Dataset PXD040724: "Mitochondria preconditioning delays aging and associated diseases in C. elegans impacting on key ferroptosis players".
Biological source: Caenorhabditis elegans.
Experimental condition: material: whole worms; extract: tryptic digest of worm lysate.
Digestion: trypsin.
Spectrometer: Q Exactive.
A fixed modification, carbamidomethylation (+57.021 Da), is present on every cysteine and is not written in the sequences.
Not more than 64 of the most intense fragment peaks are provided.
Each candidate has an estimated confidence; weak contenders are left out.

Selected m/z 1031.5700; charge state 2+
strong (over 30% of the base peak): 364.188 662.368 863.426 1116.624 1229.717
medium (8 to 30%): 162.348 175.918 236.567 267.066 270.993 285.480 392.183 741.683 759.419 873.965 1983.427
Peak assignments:
662.368	y6
1116.624	y11
1229.717	y12 +I
364.188	b3 +SIY
392.183	int(YLD)
Best match: SIYLDQLIGGQVLSLLDSK (prob. 0.60) / another sequence or form (prob. 0.40)
Measured neutral mass: 2061.125 Da